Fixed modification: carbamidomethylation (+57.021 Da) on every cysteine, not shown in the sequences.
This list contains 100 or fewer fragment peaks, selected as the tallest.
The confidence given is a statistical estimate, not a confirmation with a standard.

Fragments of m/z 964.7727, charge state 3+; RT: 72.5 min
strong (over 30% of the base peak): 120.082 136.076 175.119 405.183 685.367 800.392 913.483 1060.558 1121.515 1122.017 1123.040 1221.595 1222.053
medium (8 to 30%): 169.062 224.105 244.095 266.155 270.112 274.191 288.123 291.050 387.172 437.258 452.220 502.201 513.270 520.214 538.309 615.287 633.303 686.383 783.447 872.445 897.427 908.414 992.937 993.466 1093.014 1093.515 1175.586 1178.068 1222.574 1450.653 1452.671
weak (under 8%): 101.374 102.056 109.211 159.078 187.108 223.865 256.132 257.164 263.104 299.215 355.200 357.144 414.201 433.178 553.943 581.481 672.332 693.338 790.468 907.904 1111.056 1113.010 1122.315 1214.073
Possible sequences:
* EGTYSIGTVGIQDVDCDFIDFTYVR with a sodium ion in place of a proton (+21.982 Da) (unlocalised) [90%]
Protein's organism: Mus musculus
Observed mass: 2891.296 Da
Identified fragments:
- a1+, 102.056
- immonium F, 120.082
- immonium Y, 136.076
- a2+, 159.078
- b2-H2O+, 169.062
- y1+, 175.119
- y2-NH3+, 257.164
- int(DF), 263.104
- b3-H2O+, 270.112
- y2+, 274.191
- b3+, 288.123
- b4-H2O+, 433.178
- y3+, 437.258
- b5-H2O+, 520.214
- y4+, 538.309
- b6-H2O+, 633.303
- y5+, 685.367
- y6+, 800.392
- y14++, 907.904
- y14++ isotope, 908.414
- y7+, 913.483
- y16++, 992.937
- y8+, 1060.558
- y18++, 1093.014
- y18++ isotope, 1093.515
- y19-NH3++, 1113.010
- y19++, 1121.515
- y19++ isotope, 1122.017
- y9+, 1175.586
- y20++, 1178.068
- y21++, 1221.595
- y11+, 1450.653

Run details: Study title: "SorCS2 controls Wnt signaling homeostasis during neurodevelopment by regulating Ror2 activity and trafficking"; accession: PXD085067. The sample comes from Mus musculus. Ror2 or IgG immunoprecipitates run on SDS-PAGE, silver-stained, 20 bands per lane in-gel trypsin digested and pooled into two runs per lane; Easy-nLC C18 89 min gradient, Q Exactive, top-10 data-dependent HCD. Recorded for this sample: extract: Ror2 immunoprecipitation; treatment: vehicle; method: nanoLC-MS/MS, Q Exactive, data-dependent HCD. The enzyme used for digestion was trypsin.